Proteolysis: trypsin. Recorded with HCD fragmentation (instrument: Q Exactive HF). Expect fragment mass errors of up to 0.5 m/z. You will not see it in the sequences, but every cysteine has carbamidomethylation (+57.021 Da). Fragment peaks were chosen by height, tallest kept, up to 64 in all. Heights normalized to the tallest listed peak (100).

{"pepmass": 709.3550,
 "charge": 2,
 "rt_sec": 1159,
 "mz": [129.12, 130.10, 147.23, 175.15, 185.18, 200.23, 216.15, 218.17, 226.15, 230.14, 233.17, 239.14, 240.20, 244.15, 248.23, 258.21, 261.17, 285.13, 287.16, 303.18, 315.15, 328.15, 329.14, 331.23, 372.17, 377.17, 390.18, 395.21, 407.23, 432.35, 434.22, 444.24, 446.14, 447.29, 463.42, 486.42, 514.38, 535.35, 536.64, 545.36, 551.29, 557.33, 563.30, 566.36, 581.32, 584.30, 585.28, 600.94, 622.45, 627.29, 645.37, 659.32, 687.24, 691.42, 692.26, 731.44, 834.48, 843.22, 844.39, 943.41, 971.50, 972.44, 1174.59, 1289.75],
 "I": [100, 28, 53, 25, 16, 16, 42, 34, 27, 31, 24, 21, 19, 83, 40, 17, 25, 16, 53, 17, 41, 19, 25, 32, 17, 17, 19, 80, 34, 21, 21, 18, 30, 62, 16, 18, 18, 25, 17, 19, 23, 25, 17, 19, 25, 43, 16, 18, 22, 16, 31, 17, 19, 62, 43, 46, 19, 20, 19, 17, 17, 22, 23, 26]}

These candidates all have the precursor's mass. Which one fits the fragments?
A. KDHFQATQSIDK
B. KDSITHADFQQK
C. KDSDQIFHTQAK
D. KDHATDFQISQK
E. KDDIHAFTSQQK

KDSDQIFHTQAK, listed as C.

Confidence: almost certain, 99%
Interpreted peaks: y1-18 (129.12), b2 (244.15), y4 (447.29), y1 (147.23), y6 (731.44), y5 (584.30), a2 (216.15), y2 (218.17), b3 (331.23), y11^2 (645.37), b4 (446.14), b2-18 (226.15), y11 (1289.75), b5-17 (557.33), y3-17 (329.14), y10 (1174.59), y8 (972.44), b7 (834.48), y3-18 (328.15), b6 (687.24), y5-18 (566.36), b8^2 (486.42), b10^2 (600.94), a3 (303.18), a6 (659.32), b8 (971.50), y2-18 (200.23), y5+i (585.28)